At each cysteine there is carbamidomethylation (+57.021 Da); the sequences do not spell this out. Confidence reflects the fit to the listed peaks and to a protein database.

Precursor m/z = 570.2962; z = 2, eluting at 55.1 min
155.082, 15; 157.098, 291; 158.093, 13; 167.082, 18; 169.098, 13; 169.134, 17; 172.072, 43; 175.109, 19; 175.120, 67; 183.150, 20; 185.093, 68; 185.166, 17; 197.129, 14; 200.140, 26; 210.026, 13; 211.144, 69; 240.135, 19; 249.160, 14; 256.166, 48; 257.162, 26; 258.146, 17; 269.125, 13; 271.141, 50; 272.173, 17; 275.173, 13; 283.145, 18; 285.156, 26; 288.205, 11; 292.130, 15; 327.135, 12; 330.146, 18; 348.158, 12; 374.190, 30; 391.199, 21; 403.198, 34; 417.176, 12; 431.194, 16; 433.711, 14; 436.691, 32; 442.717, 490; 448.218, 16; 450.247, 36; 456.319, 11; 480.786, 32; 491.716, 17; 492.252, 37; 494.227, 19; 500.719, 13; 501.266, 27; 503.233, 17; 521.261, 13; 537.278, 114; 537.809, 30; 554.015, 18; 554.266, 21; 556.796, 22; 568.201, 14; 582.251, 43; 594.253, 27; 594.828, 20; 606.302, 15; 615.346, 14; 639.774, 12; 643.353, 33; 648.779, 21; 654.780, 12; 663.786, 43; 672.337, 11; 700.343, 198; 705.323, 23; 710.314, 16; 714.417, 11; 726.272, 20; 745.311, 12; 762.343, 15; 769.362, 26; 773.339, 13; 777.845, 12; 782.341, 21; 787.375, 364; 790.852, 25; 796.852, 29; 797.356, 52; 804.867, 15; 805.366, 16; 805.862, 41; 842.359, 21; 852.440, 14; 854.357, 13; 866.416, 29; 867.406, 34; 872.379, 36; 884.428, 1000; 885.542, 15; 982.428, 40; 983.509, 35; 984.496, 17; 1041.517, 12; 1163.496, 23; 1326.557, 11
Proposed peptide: GVVPSYSFQR, 99%
Mods: none
Formula: C52H78N14O15
Calculated monoisotopic mass: 1138.5771 Da
Explained intensity: 64%
Bond coverage: 7 of 9
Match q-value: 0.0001
Peak identities:
157.098	b2
158.093	y1-17
167.082	int. PS-18
169.134	int. VP-28
175.120	y1
185.093	int. PS
197.129	int. VP
256.166	b3
330.146	int. PSY-18
348.158	int. PSY
433.711	y7-18(2+)
442.717	y7(2+)
450.247	y3
492.252	y8(2+)
537.278	y4
672.337	b7-18
700.343	y5
710.314	int. PSYSFQ
769.362	y6-18
787.375	y6
866.416	y7-18
867.406	y7-17
884.428	y7

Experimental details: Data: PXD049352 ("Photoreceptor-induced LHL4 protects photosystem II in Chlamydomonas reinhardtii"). Sample: Chlamydomonas reinhardtii. Mildly lysed cells crosslinked with DMTMM, thylakoids purified and separated by BN-PAGE; LHL4 bands excised, re-crosslinked, in-gel digested; 180 min LC gradient, Orbitrap Exploris 480, stepped HCD, charge 3-8. Proteins were digested with trypsin. MS/MS acquired on Orbitrap Exploris 480.